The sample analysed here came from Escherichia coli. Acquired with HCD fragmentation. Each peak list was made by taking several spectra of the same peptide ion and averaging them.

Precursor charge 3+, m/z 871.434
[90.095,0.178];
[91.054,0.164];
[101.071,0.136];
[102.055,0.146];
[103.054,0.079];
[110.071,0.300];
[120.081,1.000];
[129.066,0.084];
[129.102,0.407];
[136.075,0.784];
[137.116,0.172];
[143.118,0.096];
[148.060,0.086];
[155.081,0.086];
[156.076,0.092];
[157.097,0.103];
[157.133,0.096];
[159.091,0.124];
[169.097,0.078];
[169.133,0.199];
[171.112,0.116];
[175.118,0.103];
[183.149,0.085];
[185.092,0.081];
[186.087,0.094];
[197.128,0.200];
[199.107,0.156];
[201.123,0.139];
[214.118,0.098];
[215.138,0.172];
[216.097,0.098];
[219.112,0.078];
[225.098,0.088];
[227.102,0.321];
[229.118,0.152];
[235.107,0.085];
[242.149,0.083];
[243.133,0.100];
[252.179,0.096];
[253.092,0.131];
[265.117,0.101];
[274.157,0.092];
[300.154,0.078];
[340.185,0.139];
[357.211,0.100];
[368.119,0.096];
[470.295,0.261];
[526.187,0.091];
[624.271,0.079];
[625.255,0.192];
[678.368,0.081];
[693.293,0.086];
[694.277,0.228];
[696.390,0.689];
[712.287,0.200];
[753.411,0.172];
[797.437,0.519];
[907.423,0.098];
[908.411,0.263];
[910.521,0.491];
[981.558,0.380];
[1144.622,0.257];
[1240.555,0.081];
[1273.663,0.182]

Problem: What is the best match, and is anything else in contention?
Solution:
#1 DHDTGVSPVFAGGVEYAITPEIATR(+10.01)	0.99

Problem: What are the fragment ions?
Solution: [(357.211, "y3"), (470.295, "y4"), (696.390, "y6"), (797.437, "y7"), (910.521, "y8"), (981.558, "y9"), (1144.622, "y10"), (1273.663, "y11"), (253.092, "b2"), (368.119, "b3"), (526.187, "b5"), (625.255, "b6"), (712.287, "b7"), (908.411, "b9"), (1240.555, "b13"), (340.185, "y3-17"), (694.277, "b7-18"), (225.098, "a2"), (101.071, "internal-AG-28"), (129.066, "internal-AG"), (129.102, "internal-GV-28"), (157.097, "internal-GV"), (169.133, "internal-PV-28"), (171.112, "internal-TP-28"), (185.092, "internal-SP"), (186.087, "internal-AGG"), (197.128, "internal-PV"), (199.107, "internal-TP"), (201.123, "internal-VE-28"), (214.118, "internal-GGV"), (215.138, "internal-IT"), (219.112, "internal-FA"), (227.102, "internal-PE"), (229.118, "internal-VE"), (235.107, "internal-YA"), (243.133, "internal-EI"), (102.055, "E immonium"), (110.071, "H immonium"), (120.081, "F immonium"), (136.075, "Y immonium")]

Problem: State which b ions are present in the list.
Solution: b2, b3, b5, b6, b7, b9 and b13.